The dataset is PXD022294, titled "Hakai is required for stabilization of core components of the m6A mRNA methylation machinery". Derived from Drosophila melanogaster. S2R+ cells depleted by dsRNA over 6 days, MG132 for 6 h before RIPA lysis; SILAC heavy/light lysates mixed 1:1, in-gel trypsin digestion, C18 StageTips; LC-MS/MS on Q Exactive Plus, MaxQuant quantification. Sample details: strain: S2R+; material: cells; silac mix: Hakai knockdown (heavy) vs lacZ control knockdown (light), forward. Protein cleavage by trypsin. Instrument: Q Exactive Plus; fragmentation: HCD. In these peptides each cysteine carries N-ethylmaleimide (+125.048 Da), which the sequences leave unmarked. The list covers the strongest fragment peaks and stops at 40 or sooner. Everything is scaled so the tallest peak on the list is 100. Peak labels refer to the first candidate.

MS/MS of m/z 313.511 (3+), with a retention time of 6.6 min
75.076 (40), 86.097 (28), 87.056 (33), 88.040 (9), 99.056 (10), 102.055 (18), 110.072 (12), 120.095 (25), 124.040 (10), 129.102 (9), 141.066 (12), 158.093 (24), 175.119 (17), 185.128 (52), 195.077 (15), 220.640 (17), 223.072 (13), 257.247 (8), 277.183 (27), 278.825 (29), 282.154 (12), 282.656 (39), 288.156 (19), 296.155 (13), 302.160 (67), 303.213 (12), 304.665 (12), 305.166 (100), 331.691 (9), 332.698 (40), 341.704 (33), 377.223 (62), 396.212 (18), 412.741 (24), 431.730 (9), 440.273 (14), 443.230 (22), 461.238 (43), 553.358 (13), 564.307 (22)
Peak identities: y1 +R 175.119 | y2 +K 303.213 | y3 +H 440.273 | y3^2 220.640 | y4 +L 553.358 | y4^2 277.183 | y5^2 +E 341.704 | y6^2 +A 377.223 | y7^2 +A 412.741 | y5-H2O^2 332.698 | a1 87.056 | a2 158.093 | imm. L/I 86.097 | imm. E 102.055 | imm. H 110.072
Leading candidate: NAAELHKR, probability 99%
Elemental formula: C39H67N15O12; Calculated monoisotopic mass: 937.5094 Da; Intensity explained: 38%; Backbone bonds with an ion: 7 of 7; From protein: Glucosidase 2 subunit beta (GCS2beta, Q9VJD1); Position in protein: 143-150; Protein's organism: Drosophila melanogaster; Observed mass: 937.511 Da; Residues whose order the peaks leave open: none